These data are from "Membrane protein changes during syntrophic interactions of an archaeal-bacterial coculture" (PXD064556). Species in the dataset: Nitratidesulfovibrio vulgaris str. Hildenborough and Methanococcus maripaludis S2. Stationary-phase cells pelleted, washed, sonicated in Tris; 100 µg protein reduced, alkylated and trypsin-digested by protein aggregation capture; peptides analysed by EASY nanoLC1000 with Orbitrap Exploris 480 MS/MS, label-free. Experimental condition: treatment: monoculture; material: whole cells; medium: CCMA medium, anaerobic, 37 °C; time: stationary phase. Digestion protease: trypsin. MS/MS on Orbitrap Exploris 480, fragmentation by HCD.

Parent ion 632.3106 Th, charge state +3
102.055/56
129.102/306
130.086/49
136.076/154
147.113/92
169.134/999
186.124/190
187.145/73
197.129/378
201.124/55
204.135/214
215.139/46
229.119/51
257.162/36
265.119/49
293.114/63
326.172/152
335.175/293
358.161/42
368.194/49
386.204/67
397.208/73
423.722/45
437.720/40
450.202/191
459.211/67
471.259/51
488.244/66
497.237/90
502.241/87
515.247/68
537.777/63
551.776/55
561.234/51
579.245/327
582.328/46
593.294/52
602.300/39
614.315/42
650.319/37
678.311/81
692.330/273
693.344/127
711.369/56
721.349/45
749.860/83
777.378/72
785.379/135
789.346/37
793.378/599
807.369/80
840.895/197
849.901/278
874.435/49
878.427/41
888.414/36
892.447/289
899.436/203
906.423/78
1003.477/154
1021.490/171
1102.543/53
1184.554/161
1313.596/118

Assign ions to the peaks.
| m/z | ion |
|---|---|
| 147.113 | y1+ +K |
| 204.135 | y2+ +G |
| 335.175 | y3+ +M |
| 450.202 | y4+ +D |
| 579.245 | y5+ +E |
| 692.330 | y6+ +I |
| 793.378 | y7+ +T |
| 892.447 | y8+ +V |
| 1021.490 | y9+ +E |
| 1184.554 | y10+ +Y |
| 1313.596 | y11+ +E |
| 721.349 | y12++ +K |
| 749.860 | y13++ +G |
| 785.379 | y14++ +A |
| 849.901 | y15++ +E |
| 899.436 | y16++ +V |
| 197.129 | b2+ +PV |
| 326.172 | b3+ +E |
| 397.208 | b4+ +A |
| 582.328 | b6+ +GK |
| 711.369 | b7+ +E |
| 874.435 | b8+ +Y |
| 437.720 | b8++ |
| 1003.477 | b9+ +E |
| 502.241 | b9++ |
| 1102.543 | b10+ +V |
| 551.776 | b10++ |
| 602.300 | b11++ +T |
| 129.102 | y1-H2O+ |
| 130.086 | y1-NH3+ |
| 186.124 | y2-H2O+ |
| 561.234 | y5-H2O+ |
| 840.895 | y15-H2O++ |
| 593.294 | b11-H2O++ |
| 169.134 | a2+ |
| 187.145 | internal TI-CO |
| 201.124 | internal VT |
| 215.139 | internal TI |
| 229.119 | internal VE |
| 257.162 | internal AGK |
| 265.119 | internal EY-CO |
| 293.114 | internal EY |
| 358.161 | internal IED |
| 386.204 | internal EAGK |
| 459.211 | internal TIED |
| 102.055 | immonium E |
| 136.076 | immonium Y |

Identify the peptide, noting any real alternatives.
  PVEAGKEYEVTIEDMGK | 99%

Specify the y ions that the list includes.
y1, y2, y3, y4, y5, y6, y7, y8, y9, y10, y11, y12, y13, y14, y15 and y16.